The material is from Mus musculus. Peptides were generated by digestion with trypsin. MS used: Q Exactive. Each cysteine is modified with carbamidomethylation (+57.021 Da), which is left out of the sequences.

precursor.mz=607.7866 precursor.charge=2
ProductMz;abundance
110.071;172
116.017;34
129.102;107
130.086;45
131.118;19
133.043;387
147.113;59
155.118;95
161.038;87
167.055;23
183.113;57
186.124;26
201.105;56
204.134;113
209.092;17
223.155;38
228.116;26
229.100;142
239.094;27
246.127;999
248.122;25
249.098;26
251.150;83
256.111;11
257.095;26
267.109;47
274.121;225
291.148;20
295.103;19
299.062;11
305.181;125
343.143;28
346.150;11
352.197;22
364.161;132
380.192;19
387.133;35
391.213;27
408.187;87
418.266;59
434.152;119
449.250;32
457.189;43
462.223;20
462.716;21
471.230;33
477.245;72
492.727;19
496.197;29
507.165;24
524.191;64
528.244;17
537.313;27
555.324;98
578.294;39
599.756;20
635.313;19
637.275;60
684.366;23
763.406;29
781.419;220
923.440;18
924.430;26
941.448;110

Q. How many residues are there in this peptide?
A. It has 10 residues.

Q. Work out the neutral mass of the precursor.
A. Taking the proton mass 1.00728 off the m/z and then multiplying by 2 gives 1213.559 Da.

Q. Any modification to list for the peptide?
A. No, nothing to report.

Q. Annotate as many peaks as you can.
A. 147.113 -> y1 +K; 204.134 -> y2 +G; 305.181 -> y3 +T; 418.266 -> y4 +L; 555.324 -> y5 +H; 684.366 -> y6 +E; 781.419 -> y7 +P; 391.213 -> y7^2; 941.448 -> y8 +C; 471.230 -> y8^2; 274.121 -> b2 +CL; 434.152 -> b3 +C; 129.102 -> y1-H2O; 130.086 -> y1-NH3; 186.124 -> y2-H2O; 537.313 -> y5-H2O; 763.406 -> y7-H2O; 923.440 -> y8-H2O; 924.430 -> y8-NH3; 462.223 -> y8-H2O^2; 462.716 -> y8-NH3^2; 256.111 -> b2-H2O; 133.043 -> a1; 246.127 -> a2; 223.155 -> internal-HL-CO; 249.098 -> internal-EH-H2O; 251.150 -> internal-HL; 267.109 -> internal-EH; 346.150 -> internal-PEH-H2O; 352.197 -> internal-HLT; 364.161 -> internal-PEH; 380.192 -> internal-EHL; 387.133 -> internal-CPE; 477.245 -> internal-PEHL; 524.191 -> internal-CPEH; 578.294 -> internal-PEHLT; 635.313 -> internal-PEHLTG; 110.071 -> imm(H)

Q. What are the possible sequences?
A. CLCPEHLTGK
Conf.: 0.99
Alternative assignments: -

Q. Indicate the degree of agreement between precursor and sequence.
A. Compared with the calculated m/z (607.7865), the error amounts to +0.2 ppm.